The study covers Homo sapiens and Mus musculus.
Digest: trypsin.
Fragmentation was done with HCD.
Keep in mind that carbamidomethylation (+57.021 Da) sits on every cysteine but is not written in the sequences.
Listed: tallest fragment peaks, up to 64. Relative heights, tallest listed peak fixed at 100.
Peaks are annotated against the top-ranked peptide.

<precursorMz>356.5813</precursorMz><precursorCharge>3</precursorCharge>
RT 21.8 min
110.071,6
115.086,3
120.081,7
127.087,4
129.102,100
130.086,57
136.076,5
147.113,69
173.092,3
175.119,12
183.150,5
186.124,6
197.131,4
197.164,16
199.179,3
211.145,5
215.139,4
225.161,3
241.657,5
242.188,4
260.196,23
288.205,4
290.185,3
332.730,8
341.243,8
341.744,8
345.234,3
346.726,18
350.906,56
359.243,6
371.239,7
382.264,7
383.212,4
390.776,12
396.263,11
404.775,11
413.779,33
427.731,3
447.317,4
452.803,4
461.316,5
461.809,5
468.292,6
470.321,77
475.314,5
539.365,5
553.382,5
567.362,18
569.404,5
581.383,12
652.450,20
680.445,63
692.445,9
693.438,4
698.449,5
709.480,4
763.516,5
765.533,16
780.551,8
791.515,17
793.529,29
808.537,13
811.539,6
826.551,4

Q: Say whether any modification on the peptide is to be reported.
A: Modifications to report: none.

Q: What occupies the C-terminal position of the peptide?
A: Lysine [K].

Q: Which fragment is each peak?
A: 147.113 = y1, 260.196 = y2, 569.404 = y5, 826.551 = y7, 413.779 = y7^2, 470.321 = y8^2, 242.188 = b2, 709.480 = b6, 808.537 = b7, 404.775 = b7^2, 461.316 = b8^2, 129.102 = y1-H2O, 130.086 = y1-NH3, 461.809 = y8-NH3^2, 225.161 = b2-NH3, 241.657 = b4-NH3^2, 290.185 = b5-NH3^2, 692.445 = b6-NH3, 346.726 = b6-NH3^2, 791.515 = b7-NH3, 396.263 = b7-NH3^2, 452.803 = b8-NH3^2, 350.906 = prec-NH3^3, 183.150 = internal PL-CO, 211.145 = internal PL, 215.139 = internal LT, 371.239 = internal LTR, 468.292 = internal LTRP

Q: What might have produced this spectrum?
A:
#1 KLTRPLVLK: confident